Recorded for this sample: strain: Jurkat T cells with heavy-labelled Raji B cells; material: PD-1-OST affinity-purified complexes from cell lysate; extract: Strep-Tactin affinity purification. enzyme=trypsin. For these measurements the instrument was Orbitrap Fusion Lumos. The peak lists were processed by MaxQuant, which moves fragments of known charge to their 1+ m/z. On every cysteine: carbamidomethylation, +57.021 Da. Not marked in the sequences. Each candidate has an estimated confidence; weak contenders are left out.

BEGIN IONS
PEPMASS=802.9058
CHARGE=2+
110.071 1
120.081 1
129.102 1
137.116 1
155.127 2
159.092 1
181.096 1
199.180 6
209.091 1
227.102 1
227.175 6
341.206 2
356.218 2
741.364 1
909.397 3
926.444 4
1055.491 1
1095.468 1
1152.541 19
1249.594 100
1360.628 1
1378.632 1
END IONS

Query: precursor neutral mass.
1603.797 Da, obtained as 2 × (m/z − 1.00728).

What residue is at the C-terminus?
It is lysine (K).

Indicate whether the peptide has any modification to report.
Yes, specifically a heavy SILAC label on K14.

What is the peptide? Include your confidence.
* ILEPPEGQDEGVWK(+8) (confidence 0.99)

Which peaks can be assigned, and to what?
137.116 (y1-H2O+) | 155.127 (y1+) | 159.092 (immonium W) | 199.180 (a2+) | 209.091 (internal EP-H2O) | 227.102 (internal EP) | 227.175 (b2+) | 341.206 (y2+) | 356.218 (b3+) | 741.364 (y6+) | 926.444 (y8+) | 1055.491 (y9+) | 1152.541 (y10+) | 1249.594 (y11+) | 1360.628 (y12-H2O+) | 1378.632 (y12+)

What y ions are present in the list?
y1, y2, y6, y8, y9, y10, y11 and y12.

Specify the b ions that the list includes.
b2 and b3.